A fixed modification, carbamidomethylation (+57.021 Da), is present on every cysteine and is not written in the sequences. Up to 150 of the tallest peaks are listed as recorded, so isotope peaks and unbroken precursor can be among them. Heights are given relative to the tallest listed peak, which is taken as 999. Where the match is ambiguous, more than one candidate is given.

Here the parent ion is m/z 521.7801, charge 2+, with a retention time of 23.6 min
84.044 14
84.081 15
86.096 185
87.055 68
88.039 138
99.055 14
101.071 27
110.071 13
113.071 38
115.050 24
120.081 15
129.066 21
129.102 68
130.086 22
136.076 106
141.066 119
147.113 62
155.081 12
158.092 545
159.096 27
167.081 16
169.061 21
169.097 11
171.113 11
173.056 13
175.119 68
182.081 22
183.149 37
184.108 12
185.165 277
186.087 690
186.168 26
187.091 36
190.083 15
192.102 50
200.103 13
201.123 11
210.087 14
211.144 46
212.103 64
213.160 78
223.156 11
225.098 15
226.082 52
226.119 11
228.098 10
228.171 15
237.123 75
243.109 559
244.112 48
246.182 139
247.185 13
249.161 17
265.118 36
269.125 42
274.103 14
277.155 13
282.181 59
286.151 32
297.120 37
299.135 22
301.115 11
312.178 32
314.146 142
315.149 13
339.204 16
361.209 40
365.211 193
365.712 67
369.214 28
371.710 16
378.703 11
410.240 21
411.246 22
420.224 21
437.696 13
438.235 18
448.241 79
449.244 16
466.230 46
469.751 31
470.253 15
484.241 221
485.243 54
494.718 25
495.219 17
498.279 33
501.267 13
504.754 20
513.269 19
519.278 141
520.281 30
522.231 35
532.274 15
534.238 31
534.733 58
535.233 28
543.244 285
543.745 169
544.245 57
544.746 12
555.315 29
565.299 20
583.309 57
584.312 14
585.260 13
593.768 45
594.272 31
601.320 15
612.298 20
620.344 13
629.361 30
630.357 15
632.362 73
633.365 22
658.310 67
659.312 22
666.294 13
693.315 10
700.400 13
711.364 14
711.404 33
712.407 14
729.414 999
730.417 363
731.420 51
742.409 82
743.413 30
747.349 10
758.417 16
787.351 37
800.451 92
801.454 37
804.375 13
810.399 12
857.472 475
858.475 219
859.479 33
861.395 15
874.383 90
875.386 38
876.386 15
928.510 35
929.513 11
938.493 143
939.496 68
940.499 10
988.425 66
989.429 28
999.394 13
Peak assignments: 147.113 y(1)+ +K, 246.182 y(2)+ +V, 361.209 y(3)+ +D, 448.241 y(4)+ +S, 519.278 y(5)+ +A, 632.362 y(6)+ +L, 729.414 y(7)+ +P, 365.211 y(7)++, 800.451 y(8)+ +A, 857.472 y(9)+ +G, 928.510 y(10)+ +A, 186.087 b(2)+ +NA, 243.109 b(3)+ +G, 314.146 b(4)+ +A, 129.102 y(1)-H2O+, 130.086 y(1)-NH3+, 228.171 y(2)-H2O+, 501.267 y(5)-H2O+, 711.404 y(7)-H2O+, 169.061 b(2)-NH3+, 225.098 b(3)-H2O+, 226.082 b(3)-NH3+, 297.120 b(4)-NH3+, 87.055 a(1)+, 158.092 a(2)+, 286.151 a(4)+, 513.269 prec-NH3++, 101.071 int(AG-CO), 129.066 int(AG), 169.097 int(AP), 183.149 int(PL-CO), 200.103 int(AGA), 211.144 int(PL), 226.119 int(GAP), 274.103 int(ASD), 282.181 int(APL), 339.204 int(GAPL), 369.214 int(PLAS), 484.241 int(PLASD), 583.309 int(PLASDV), 84.081 Imm-K-NH3, 86.096 Imm-L/I, 88.039 Imm-D, 159.096 a(2)+ 13C, 187.091 b(2)+ 13C, 244.112 b(3)+ 13C, 247.185 y(2)+ 13C, 315.149 b(4)+ 13C, 365.712 y(7)++ 13C, 449.244 y(4)+ 13C, 485.243 int(PLASD) 13C, 520.281 y(5)+ 13C, 584.312 int(PLASDV) 13C, 633.365 y(6)+ 13C, 712.407 y(7)-H2O+ 13C, 730.417 y(7)+ 13C, 731.420 y(7)+ 13C2, 801.454 y(8)+ 13C, 858.475 y(9)+ 13C, 859.479 y(9)+ 13C2, 929.513 y(10)+ 13C
Candidate: NAGAPLASDVK
Estimated confidence: high
Modified residues: none
Order taken from the database: none
Likely co-fragmented peptide: VIYTPNSECSVHR [z=3] - 175.119 y(1)+, 213.160 b(2)+, 312.178 y(2)+, 411.246 y(3)+, 498.279 y(4)+, 658.310 y(5)+, 787.351 y(6)+, 874.383 y(7)+, 988.425 y(8)+

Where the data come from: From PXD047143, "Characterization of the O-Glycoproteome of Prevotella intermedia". Taxon: Prevotella intermedia ATCC 25611 = DSM 20706. Experimental condition: strain: ATCC 25611. The proteins were cleaved with trypsin. Measured on Orbitrap Fusion Lumos.